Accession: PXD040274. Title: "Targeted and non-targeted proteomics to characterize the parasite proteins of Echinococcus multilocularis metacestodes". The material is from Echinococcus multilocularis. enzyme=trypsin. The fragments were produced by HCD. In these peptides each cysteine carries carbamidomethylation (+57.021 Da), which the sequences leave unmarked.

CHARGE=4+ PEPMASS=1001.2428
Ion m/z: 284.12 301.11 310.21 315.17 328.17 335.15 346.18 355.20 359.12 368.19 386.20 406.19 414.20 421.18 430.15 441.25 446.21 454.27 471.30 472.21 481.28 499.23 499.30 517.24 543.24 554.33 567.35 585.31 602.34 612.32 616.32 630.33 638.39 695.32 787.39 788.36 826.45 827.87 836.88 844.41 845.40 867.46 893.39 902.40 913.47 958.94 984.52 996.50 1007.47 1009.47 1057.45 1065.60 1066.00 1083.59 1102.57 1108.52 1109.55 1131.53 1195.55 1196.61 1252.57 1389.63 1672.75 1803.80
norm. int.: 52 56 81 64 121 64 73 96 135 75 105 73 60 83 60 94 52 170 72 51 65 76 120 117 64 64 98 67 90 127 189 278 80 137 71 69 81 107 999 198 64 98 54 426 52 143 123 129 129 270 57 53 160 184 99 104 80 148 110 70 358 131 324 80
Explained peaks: 836.88 -> y16^2; 902.40 -> y17^2; 1252.57 -> y12; 1672.75 -> y16; 630.33 -> b7; 1009.47 -> y19^2; 844.41 -> y8; 616.32 -> y5; 1083.59 -> b12; 454.27 -> internal PVSAV; 1066.00 -> y20^2; 1131.53 -> y21^2; 958.94 -> y18^2; 695.32 -> y13^2; 359.12 -> internal NDE; 1389.63 -> y13; 1007.47 -> y9; 612.32 -> b7-18; 984.52 -> b11; 328.17 -> internal MPV; 1195.55 -> y11; 827.87 -> y16-18^2; 386.20 -> b5; 1108.52 -> y10; 567.35 -> internal PVSAVL; 355.20 -> internal PVSA; 441.25 -> internal LMPV; 421.18 -> internal PGEH; 826.45 -> b9; 1803.80 -> y17; 368.19 -> b5-18; 406.19 -> y3; 346.18 -> internal MLT; 787.39 -> y7; 788.36 -> y15^2; 481.28 -> b6-18; 315.17 -> internal LSGG; 335.15 -> y2; 414.20 -> y8-17^2; 430.15 -> internal ANDE; 301.11 -> internal AND; 893.39 -> y17-18^2; 284.12 -> internal PGE
Call: ALSGGLMPVSAVLANDEIMLTIMPGEHGSTYGGNPLACR picked at isotope +2 - 95%
Mods: only the fixed ones
Elemental formula: C171H279N47O55S4
Calculated monoisotopic mass: 3998.9363 Da
Bond coverage: 22 of 38
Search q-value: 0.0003
Residues the ladder does not order: A1-G5, L6-M7, P8-V9, S10-A11, L13-I18, G25-E26, G33-N34, P35-L36, C38-R39